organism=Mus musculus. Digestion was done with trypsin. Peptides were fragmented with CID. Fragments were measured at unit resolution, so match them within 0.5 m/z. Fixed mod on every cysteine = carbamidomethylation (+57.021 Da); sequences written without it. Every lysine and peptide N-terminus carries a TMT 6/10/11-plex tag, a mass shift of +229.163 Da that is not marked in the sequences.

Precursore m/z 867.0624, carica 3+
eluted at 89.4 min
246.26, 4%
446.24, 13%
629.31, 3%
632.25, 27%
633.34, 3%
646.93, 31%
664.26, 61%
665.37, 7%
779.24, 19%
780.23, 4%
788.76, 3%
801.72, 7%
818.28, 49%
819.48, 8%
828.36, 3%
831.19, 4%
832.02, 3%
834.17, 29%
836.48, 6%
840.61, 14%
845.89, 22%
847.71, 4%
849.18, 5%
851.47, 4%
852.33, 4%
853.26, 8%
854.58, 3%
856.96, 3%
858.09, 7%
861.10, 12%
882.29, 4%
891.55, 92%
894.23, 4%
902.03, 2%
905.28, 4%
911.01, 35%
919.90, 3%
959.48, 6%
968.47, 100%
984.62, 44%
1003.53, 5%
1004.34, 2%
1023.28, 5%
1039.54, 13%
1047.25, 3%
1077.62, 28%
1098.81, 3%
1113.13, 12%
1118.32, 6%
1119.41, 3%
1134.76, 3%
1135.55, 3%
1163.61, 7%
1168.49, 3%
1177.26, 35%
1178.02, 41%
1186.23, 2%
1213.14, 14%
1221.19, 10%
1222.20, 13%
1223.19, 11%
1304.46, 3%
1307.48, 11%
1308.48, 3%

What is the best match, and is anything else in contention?
TDADADSWSEIREDDAAFEAR
Chance of being right: 0.99
Competing matches: none close

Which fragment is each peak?
968.47 (b15^2) | 891.55 (y15^2) | 664.26 (y6) | 818.28 (b6) | 984.62 (y17^2) | 911.01 (b14^2) | 1177.26 (b19^2) | 646.93 (y11^2) | 1077.62 (y19^2) | 632.25 (b4) | 779.24 (y7) | 1213.14 (b20^2) | 446.24 (b2) | 1039.54 (b17^2) | 861.10 (parent-H2O^3) | 1113.13 (b18^2) | 1307.48 (b10) | 819.48 (b6 13C) | 853.26 (b13^2) | 665.37 (y6 13C) | 1023.28 (y9) | 894.23 (y8) | 780.23 (y7 13C) | 905.28 (b7) | 1168.49 (b19-H2O^2) | 788.76 (b12^2) | 633.34 (b4 13C) | 1308.48 (b10 13C)

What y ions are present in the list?
y6, y7, y8, y9, y11, y15, y17 and y19.

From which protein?
Ankyrin-2 (Ank2, Q8C8R3), residues 2995 to 3015.